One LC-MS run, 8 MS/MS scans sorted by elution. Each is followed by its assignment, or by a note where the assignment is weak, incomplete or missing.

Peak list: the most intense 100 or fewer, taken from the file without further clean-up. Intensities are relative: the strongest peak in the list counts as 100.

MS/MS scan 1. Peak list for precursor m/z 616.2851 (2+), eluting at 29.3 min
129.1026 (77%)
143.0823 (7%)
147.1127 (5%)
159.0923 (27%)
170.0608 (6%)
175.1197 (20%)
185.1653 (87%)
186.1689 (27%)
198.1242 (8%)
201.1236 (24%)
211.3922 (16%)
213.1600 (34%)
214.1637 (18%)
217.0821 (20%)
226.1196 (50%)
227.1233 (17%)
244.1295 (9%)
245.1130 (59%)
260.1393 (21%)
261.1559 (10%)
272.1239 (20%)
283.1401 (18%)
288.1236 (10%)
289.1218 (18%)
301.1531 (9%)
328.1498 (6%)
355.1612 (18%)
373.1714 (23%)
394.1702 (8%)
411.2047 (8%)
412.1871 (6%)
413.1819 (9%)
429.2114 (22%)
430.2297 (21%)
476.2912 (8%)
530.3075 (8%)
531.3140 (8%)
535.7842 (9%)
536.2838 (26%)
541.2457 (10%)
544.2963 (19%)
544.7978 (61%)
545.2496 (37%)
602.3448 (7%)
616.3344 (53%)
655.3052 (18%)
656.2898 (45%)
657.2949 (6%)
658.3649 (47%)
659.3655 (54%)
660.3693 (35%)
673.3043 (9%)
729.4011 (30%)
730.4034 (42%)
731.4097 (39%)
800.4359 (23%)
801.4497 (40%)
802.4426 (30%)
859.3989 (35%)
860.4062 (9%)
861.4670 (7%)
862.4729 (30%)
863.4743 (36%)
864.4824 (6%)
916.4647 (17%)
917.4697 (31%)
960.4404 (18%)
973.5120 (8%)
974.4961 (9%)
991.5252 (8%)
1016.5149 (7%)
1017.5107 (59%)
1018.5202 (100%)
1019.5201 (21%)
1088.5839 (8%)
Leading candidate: GDVTWQN[Deamidated]GKPE 99%
Calculated mass: 1230.5517 Da
Precursor error: +3.2 ppm
Source protein: CreA protein (BruAb1_1409, Q57C95)
Protein positions: 155-165
Residues whose order the peaks leave open: G1-V3, W5-N7, G8-K9, P10-E11
Ion assignments: 245.1130 [y2], 430.2297 [y4], 859.3989 [y7], 960.4404 [y8], 272.1239 [b3], 373.1714 [b4], 655.3052 [y6-H2O], 656.2898 [y6-NH3], 355.1612 [b4-H2O], 541.2457 [b5-H2O], 244.1295 [a3], 301.1531 [int(N[Deamidated]GK)], 429.2114 [int(QN[Deamidated]GK)], 159.0923 [immonium W], 657.2949 [y6-NH3 iso1], 860.4062 [y7 iso1]

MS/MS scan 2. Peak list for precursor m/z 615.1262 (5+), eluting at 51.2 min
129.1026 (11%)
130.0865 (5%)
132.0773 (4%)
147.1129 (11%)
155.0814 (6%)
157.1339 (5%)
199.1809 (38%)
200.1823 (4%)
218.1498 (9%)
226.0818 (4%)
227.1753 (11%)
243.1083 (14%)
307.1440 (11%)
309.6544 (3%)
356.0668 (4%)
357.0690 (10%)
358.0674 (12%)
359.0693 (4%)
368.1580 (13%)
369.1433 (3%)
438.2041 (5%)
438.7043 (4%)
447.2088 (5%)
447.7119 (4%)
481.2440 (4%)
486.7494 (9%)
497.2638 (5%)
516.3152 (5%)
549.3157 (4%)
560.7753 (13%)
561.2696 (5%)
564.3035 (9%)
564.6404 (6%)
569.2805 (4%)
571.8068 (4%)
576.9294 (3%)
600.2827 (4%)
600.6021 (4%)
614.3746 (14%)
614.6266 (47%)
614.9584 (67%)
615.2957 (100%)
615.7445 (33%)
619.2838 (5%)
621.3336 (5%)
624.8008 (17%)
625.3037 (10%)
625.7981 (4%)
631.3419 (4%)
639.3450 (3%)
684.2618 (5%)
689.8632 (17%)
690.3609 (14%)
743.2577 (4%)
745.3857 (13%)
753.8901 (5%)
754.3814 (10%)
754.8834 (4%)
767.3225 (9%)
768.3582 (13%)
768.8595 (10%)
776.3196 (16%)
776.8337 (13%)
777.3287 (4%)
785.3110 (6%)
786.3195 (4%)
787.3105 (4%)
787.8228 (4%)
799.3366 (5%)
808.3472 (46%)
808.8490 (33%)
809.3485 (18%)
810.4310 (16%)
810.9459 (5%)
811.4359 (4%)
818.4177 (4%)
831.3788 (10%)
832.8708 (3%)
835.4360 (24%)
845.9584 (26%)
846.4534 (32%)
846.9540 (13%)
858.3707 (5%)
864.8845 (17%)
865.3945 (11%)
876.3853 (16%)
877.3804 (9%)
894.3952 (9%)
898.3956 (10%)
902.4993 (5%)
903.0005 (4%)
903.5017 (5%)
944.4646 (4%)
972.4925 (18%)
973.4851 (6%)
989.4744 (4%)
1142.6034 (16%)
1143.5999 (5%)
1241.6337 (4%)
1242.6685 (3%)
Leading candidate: QAADLHSSTINQIAIQHVAVHGFDAQVAK isolated at M+2 90%
Calculated mass: 3068.5792 Da
Source protein: Aminotransferase, class I (BruAb1_1374, Q57CC9)
Protein positions: 274-302
Residues whose order the peaks leave open: Q1-Q12, A19-V20, G22-F23, A25-V27
Ion assignments: 147.1129 [y1], 218.1498 [y2], 516.3152 [y5], 631.3419 [y6], 835.4360 [y8], 972.4925 [y9], 486.7494 [y9++], 1142.6034 [y11], 571.8068 [y11++], 621.3336 [y12++], 689.8632 [y13++], 753.8901 [y14++], 810.4310 [y15++], 845.9584 [y16++], 564.3035 [y16+++], 902.4993 [y17++], 846.4534 [b16++], 129.1026 [y1-H2O], 130.0865 [y1-NH3], 818.4177 [y8-NH3], 745.3857 [y14-NH3++], 368.1580 [b4-H2O], 369.1433 [b4-NH3], 481.2440 [b5-H2O], 619.2838 [b6-NH3], 309.6544 [b6-H2O++], 894.3952 [b9-NH3], 447.2088 [b9-H2O++], 560.7753 [b11-H2O++], 561.2696 [b11-NH3++], 624.8008 [b12-H2O++], 243.1083 [int(NQ)], 447.7119 [b9-H2O++ iso1], 564.6404 [y16+++ iso1], 625.3037 [b12-H2O++ iso1], 690.3609 [y13++ iso1], 846.9540 [b16++ iso1], 903.0005 [y17++ iso1], 903.5017 [y17++ iso2], 1143.5999 [y11 iso1]

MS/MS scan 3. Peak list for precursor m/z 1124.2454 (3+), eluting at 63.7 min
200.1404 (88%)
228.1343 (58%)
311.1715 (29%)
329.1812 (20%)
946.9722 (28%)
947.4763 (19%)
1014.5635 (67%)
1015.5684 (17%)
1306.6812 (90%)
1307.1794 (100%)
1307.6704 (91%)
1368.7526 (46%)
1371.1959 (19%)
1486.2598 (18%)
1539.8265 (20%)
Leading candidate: NITATGAEPLASTDNLNFGNPEKPEIMGQLVK isolated at M+1 60%
Ion assignments: 1014.5635 [y9], 1368.7526 [y12], 1539.8265 [y14], 1306.6812 [y24++], 1371.1959 [y25++], 228.1343 [b2], 329.1812 [b3], 311.1715 [b3-H2O], 200.1404 [a2], 1015.5684 [y9 iso1], 1307.1794 [y24++ iso1], 1307.6704 [y24++ iso2]

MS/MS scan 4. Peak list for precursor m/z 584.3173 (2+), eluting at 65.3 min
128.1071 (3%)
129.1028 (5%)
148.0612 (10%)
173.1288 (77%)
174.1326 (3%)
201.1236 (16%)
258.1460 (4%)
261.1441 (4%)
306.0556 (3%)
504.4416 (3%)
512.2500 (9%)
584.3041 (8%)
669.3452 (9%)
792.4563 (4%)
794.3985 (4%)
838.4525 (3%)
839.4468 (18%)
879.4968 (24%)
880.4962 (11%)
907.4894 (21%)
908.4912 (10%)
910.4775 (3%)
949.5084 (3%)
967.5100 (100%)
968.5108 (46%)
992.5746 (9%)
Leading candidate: not identified

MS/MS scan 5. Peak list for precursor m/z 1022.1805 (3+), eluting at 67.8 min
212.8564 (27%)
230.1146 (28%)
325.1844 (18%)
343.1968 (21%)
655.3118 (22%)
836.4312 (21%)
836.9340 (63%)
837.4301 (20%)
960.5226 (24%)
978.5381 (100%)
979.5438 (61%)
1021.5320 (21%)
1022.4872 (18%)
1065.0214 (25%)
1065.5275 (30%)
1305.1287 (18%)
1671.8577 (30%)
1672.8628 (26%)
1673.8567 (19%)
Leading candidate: QTIIYNAMGWDVPQMSHIPLIHGADGAK isolated at M+1 60%
Ion assignments: 655.3118 [y7], 978.5381 [y10], 1671.8577 [y16], 836.4312 [y16++], 1065.0214 [y20++], 230.1146 [b2], 343.1968 [b3], 960.5226 [y10-H2O], 325.1844 [b3-H2O], 836.9340 [y16++ iso1], 837.4301 [y16++ iso2], 979.5438 [y10 iso1], 1065.5275 [y20++ iso1], 1672.8628 [y16 iso1], 1673.8567 [y16 iso2]

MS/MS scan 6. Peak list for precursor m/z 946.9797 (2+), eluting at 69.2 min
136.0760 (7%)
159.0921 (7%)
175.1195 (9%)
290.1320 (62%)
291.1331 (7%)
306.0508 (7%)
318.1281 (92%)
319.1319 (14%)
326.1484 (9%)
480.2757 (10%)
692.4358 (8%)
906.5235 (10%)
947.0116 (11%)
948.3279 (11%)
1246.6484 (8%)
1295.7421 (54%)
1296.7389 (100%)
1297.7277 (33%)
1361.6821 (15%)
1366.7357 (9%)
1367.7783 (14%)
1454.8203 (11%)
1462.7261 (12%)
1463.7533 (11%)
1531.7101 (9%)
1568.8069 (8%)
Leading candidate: MWITN[Deamidated]GPDADVLVVYAK 75%
Ion assignments: 480.2757 [y4], 692.4358 [y6], 906.5235 [y8], 1246.6484 [y12], 1361.6821 [y13], 1462.7261 [y14], 318.1281 [b2], 290.1320 [a2], 136.0760 [immonium Y], 159.0921 [immonium W], 291.1331 [a2 iso1], 319.1319 [b2 iso1]

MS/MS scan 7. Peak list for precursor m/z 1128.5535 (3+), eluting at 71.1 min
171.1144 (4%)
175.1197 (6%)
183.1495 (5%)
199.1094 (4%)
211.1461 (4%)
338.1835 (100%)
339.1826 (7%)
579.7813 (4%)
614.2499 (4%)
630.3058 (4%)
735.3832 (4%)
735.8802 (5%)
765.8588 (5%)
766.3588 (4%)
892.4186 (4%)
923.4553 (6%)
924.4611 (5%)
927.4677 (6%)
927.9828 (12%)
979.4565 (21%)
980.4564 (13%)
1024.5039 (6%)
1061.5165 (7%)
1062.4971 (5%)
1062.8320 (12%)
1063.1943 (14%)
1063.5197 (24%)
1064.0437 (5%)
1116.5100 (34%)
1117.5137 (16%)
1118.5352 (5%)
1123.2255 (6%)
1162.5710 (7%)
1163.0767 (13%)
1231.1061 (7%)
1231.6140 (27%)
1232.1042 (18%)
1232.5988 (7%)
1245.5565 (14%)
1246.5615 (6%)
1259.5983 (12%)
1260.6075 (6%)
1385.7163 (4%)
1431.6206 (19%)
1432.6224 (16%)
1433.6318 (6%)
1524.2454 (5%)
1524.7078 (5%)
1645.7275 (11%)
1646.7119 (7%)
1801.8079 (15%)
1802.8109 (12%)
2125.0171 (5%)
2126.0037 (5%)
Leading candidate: TPN[Deamidated]GENPLVHGAAPILGVDVWEHSYYIDYR 75%; TPNGEN[Deamidated]PLVHGAAPILGVDVWEHSYYIDYR 20%
Source protein: Superoxide dismutase (BruAb1_0588, Q57EG8)
Protein positions: 142-171
Ion assignments under the best match: 175.1197 [y1], 338.1835 [y2], 892.4186 [y6], 979.4565 [y7], 1116.5100 [y8], 1245.5565 [y9], 1431.6206 [y10], 765.8588 [y11++], 1645.7275 [y12], 1801.8079 [y14], 2125.0171 [y17], 1162.5710 [y20++], 1231.1061 [y21++], 1385.7163 [y24++], 199.1094 [b2], 614.2499 [b6], 923.4553 [b9], 1259.5983 [b13], 630.3058 [b13++], 735.3832 [b15++], 927.4677 [b19++], 1061.5165 [b21-NH3++], 171.1144 [a2], 1231.6140 [a13], 183.1495 [int(PL-CO)], 211.1461 [int(PL)], 735.8802 [b15++ iso1], 766.3588 [y11++ iso1], 924.4611 [b9 iso1], 980.4564 [y7 iso1], 1117.5137 [y8 iso1], 1163.0767 [y20++ iso1], 1246.5615 [y9 iso1], 1260.6075 [b13 iso1], 1432.6224 [y10 iso1], 1433.6318 [y10 iso2], 1802.8109 [y14 iso1], 2126.0037 [y17 iso1]

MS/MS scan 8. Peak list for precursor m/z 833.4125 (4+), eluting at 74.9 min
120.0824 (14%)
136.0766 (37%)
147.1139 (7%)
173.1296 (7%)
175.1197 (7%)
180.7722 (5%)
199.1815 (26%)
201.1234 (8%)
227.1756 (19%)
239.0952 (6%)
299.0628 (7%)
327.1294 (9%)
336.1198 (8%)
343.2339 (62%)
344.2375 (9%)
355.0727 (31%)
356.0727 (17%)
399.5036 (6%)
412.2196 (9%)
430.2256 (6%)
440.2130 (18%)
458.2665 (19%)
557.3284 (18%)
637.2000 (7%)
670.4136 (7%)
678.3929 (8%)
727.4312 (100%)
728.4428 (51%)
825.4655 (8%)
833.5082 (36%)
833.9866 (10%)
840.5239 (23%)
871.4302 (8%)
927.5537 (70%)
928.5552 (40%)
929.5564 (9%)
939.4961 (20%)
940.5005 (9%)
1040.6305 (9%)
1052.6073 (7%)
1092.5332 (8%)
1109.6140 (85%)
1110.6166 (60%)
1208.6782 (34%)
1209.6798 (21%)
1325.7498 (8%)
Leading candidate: ILENTSETFGYNTAN[Deamidated]GEYGDLISLGIVDPVK 65%; ILENTSETFGYN[Deamidated]TANGEYGDLISLGIVDPVK 15%; ILEN[Deamidated]TSETFGYNTANGEYGDLISLGIVDPVK 10%
Source protein: Chaperonin GroEL (groEL, P0CB35)
Protein positions: 468-498
Ion assignments under the best match: 147.1139 [y1], 343.2339 [y3], 458.2665 [y4], 557.3284 [y5], 670.4136 [y6], 727.4312 [y7], 840.5239 [y8], 927.5537 [y9], 1040.6305 [y10], 1325.7498 [y13], 227.1756 [b2], 1092.5332 [b10], 199.1815 [a2], 173.1296 [int(IS-CO)], 201.1234 [int(IS)], 336.1198 [int(YGD)], 120.0824 [immonium F], 136.0766 [immonium Y], 344.2375 [y3 iso1], 928.5552 [y9 iso1], 929.5564 [y9 iso2]

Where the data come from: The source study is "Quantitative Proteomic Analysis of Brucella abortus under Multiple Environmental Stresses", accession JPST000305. Sample from Brucella abortus. The sample: strain: 104-M; material: cells. Proteolytic enzyme: trypsin. Data were collected on Q Exactive.